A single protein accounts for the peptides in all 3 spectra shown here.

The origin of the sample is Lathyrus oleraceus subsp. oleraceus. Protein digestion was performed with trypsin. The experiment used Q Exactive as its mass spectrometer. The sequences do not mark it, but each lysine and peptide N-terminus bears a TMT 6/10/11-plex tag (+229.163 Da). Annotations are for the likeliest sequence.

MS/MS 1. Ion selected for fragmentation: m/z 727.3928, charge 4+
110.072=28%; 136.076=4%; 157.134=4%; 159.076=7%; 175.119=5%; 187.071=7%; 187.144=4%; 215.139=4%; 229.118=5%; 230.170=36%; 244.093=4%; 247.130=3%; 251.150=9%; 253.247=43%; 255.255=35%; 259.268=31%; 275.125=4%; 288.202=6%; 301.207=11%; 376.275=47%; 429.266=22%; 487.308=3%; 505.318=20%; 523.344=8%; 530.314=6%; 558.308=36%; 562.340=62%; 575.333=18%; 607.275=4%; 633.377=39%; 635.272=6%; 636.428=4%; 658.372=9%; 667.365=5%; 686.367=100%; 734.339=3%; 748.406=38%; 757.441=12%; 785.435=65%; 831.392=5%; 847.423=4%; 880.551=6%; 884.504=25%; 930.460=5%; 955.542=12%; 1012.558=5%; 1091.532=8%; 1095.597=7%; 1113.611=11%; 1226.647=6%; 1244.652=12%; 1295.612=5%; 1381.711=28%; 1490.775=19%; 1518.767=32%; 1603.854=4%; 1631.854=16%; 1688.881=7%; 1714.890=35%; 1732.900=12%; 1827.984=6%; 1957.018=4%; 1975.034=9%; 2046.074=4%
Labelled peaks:
  376.275 y1
  505.318 y2
  562.340 y3
  633.377 y4
  748.406 y5
  301.207 b1
  429.266 b2
  558.308 b3
  686.367 b4
  785.435 b5
  884.504 b6
  955.542 b7
  1012.558 b8
  1113.611 b9
  1244.652 b10
  1381.711 b11
  1518.767 b12
  1631.854 b13
  1732.900 b14
  1975.034 b16
  2046.074 b17
  487.308 y2-H2O
  1095.597 b9-H2O
  1226.647 b10-H2O
  1714.890 b14-H2O
  1827.984 b15-H2O
  1957.018 b16-H2O
  530.314 a3
  658.372 a4
  757.441 a5
  1490.775 a12
  1603.854 a13
  159.076 internal GT
  187.071 internal DA
  187.144 internal LT-CO
  215.139 internal LT
  229.118 internal ID
  244.093 internal DAG
  247.130 internal HH-CO
  251.150 internal HL
  275.125 internal HH
  110.072 imm H
  230.170 tag ion
Rank 1: AQEQVVAGTMHHLTIEAIDAGEK
Estimated probability: 99%
Next best: nothing close

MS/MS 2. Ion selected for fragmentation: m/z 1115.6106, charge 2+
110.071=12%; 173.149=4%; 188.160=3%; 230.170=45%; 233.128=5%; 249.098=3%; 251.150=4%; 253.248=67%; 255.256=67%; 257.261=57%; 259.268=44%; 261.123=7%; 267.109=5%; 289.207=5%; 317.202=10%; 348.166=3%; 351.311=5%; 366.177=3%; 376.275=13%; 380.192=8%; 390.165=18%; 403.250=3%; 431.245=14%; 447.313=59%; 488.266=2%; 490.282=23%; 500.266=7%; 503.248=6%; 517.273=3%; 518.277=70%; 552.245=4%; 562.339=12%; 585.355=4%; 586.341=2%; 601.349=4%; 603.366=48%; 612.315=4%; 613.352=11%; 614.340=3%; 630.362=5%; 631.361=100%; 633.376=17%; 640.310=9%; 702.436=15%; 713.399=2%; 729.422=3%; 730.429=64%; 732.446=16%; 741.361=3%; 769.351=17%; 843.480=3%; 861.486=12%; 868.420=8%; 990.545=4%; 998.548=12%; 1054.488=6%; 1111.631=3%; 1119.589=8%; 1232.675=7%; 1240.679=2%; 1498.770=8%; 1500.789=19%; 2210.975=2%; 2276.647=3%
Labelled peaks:
  376.275 y1
  447.313 y2
  562.339 y3
  633.376 y4
  732.446 y5
  861.486 y6
  998.548 y7
  1111.631 y8
  1240.679 y9
  1500.789 y11
  317.202 b1
  431.245 b2
  518.277 b3
  631.361 b4
  730.429 b5
  990.545 b7
  1119.589 b8
  1232.675 b9
  1498.770 b11
  843.480 y6-H2O
  500.266 b3-H2O
  613.352 b4-H2O
  614.340 b4-NH3
  713.399 b5-NH3
  289.207 a1
  403.250 a2
  490.282 a3
  603.366 a4
  702.436 a5
  233.128 internal PY-CO
  249.098 internal HE-H2O
  251.150 internal LH
  261.123 internal PY
  267.109 internal HE
  348.166 internal HEV-H2O
  366.177 internal HEV
  380.192 internal ELH
  390.165 internal PYE
  503.248 internal PYEL
  640.310 internal PYELH
  769.351 internal PYELHE
  110.071 imm H
  230.170 tag ion
Rank 1: SNSLVPYELHEVADAK
Estimated probability: 99%
Next best: nothing close

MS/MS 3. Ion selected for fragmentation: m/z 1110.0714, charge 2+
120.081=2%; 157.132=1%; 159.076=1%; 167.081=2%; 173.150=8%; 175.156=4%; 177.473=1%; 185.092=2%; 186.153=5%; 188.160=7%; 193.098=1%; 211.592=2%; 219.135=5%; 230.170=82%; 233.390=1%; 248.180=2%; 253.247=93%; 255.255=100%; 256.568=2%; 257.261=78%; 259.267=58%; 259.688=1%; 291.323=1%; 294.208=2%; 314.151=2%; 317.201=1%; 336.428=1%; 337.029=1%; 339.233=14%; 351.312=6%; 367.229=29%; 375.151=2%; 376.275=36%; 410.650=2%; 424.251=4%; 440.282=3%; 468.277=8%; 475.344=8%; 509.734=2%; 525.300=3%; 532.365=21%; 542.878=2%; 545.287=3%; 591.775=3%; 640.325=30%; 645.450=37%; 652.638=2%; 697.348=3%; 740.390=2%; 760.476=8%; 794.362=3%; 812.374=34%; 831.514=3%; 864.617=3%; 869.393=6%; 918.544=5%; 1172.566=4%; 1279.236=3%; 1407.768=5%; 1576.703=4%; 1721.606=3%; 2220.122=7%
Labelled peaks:
  376.275 y1
  475.344 y2
  532.365 y3
  645.450 y4
  760.476 y5
  831.514 y6
  918.544 y7
  1407.768 y12
  367.229 b1
  468.277 b2
  525.300 b3
  640.325 b4
  697.348 b5
  812.374 b6
  869.393 b7
  794.362 b6-H2O
  591.775 b10-H2O^2
  339.233 a1
  440.282 a2
  375.151 internal TSAD
  120.081 imm F
  230.170 tag ion
Rank 1: HTGDGDGPSFTSADLGVK
Estimated probability: 99%
Next best: nothing close

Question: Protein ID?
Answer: Cysteine proteinase inhibitor (KIW84_044763, A0A9D4XGY3, Pisum sativum).

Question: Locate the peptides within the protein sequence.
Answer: AQEQVVAGTMHHLTIEAIDAGEK (88-110), HTGDGDGPSFTSADLGVK (133-150), SNSLVPYELHEVADAK (183-198).

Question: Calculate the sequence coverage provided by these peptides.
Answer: 57 of 245 residues (23%).